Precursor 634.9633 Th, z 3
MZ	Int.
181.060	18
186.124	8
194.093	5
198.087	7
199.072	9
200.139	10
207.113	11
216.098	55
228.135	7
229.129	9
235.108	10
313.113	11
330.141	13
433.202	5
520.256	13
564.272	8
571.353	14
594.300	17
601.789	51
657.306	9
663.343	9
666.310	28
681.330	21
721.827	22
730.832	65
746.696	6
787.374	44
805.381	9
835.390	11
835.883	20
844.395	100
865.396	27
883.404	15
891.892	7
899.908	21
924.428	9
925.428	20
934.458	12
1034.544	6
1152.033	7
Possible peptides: {"SQNLEEYRW[+15.9949]SGGAYAR": "fairly high"}
Modified residues: oxidation on W9 | Chemical formula: C82H119N25O28 | Error: +1.3 ppm | Explained intensity: 82% | Backbone bonds with an ion: 9 of 15 | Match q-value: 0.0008 | Species: Chlorobaculum tepidum | Stretches of unproven order: S1-Q2, G11-R16
Identified fragments: 844.395 y14++; 730.832 y12++; 216.098 b2; 601.789 y10++; 787.374 y13++; 666.310 y11++; 865.396 y8-H2O; 721.827 y12-H2O++; 681.330 y7; 899.908 y15-NH3++; 835.883 y14-NH3++; 594.300 y6; 883.404 y8; 330.141 b3; 520.256 y9++; 207.113 int. AY-CO; 313.113 b3-NH3; 835.390 y14-H2O++; 235.108 int. AY; 200.139 int. NL-CO; 657.306 y11-H2O++; 229.129 y2-NH3; 199.072 b2-NH3; 198.087 b2-H2O; 228.135 int. NL; 433.202 y8-H2O++

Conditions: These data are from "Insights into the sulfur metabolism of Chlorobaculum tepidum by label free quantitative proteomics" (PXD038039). Species sampled: Chlorobaculum tepidum TLS. Protease for the digest: trypsin. Fragmentation method: HCD.